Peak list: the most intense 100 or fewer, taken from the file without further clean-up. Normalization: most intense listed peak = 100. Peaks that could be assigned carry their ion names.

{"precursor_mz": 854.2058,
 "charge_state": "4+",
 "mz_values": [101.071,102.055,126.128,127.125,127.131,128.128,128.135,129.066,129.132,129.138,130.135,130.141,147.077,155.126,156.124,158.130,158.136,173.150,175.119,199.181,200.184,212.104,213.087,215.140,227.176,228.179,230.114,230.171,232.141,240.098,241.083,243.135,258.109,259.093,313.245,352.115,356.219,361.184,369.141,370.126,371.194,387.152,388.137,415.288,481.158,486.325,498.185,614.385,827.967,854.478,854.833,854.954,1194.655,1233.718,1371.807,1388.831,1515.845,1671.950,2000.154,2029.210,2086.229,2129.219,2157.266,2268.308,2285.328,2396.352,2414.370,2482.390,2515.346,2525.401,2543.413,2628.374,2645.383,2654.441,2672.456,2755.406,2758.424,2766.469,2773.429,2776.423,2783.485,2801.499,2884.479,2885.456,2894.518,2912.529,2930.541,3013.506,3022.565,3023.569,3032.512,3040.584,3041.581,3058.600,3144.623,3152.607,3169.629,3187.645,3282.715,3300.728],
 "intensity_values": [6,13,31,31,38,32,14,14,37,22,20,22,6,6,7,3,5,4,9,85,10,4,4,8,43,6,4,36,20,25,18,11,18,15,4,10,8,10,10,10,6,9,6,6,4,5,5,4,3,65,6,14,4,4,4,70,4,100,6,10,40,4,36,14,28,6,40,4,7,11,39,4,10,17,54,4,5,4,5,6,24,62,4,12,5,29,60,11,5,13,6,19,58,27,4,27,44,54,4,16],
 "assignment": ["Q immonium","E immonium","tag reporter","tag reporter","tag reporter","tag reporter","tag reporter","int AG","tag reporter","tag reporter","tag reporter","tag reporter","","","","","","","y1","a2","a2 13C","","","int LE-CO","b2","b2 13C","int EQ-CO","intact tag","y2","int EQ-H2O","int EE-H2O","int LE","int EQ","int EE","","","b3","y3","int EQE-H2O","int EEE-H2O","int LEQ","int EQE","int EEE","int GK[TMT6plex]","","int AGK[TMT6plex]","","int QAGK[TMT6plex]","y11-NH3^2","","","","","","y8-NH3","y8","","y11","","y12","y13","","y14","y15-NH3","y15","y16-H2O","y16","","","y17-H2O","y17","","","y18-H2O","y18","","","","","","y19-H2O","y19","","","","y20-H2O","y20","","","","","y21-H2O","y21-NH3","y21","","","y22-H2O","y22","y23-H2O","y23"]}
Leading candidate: ILEQEEEEEQAGK[TMT6plex]PGEPSK[TMT6plex]K[TMT6plex]EEGR (confidence 99%)
Modifications: a TMT 6/10/11-plex tag on K13, a TMT 6/10/11-plex tag on K19 and a TMT 6/10/11-plex tag on K20
Mass error: +0.3 ppm
Explained intensity: 83%
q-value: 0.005
Taxon: Homo sapiens
Precursor neutral mass: 3412.794 Da
Order not fixed by the main ion series: P14-E16, P17-E21

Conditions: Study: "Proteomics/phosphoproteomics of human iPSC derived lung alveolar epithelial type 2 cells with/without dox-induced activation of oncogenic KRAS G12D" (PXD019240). Sample from Homo sapiens. Sample details: strain: iPSC line with NKX2-1 GFP and SFTPC tdTomato reporters; material: iPSC-derived alveolar epithelial type 2 cells; genotype: doxycycline-inducible KRAS G12D in AAVS1; extract: whole proteome; tmt mix: doxycycline vs vehicle. Digestion of the proteins employed trypsin. Instrument for these spectra: Q Exactive HF-X. Fragment m/z values are singly charged equivalents where a charge could be assigned, and as recorded otherwise.